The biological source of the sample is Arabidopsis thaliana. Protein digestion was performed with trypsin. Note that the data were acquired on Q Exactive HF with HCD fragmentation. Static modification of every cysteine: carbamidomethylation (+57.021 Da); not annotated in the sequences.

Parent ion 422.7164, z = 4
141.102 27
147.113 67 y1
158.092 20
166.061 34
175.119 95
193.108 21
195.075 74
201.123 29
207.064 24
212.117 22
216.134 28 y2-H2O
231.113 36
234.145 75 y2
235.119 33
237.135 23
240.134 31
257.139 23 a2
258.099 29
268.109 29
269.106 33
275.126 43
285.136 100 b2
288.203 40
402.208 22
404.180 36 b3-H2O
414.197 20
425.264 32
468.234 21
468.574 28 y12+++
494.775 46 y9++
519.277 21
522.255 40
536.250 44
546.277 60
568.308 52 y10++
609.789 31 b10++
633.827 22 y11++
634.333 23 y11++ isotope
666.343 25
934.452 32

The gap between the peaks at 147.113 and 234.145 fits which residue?
Gap of 87.032 observed, consistent with residue mass 87.032 for serine (S).

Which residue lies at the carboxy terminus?
Lysine, written K.

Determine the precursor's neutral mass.
Evaluating 4 × (m/z − 1.00728) gives 1686.836 Da.

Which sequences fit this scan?
FHHMFAGRPHHVSK
Probability: 99%

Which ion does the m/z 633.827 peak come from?
m/z 633.827 is labelled y11++, which refers to the last 11 residues (MFAGRPHHVSK), charge 2+.

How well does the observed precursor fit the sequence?
The calculated m/z comes out at 422.7151, for an error of +3.0 ppm.

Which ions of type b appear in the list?
b2 and b10.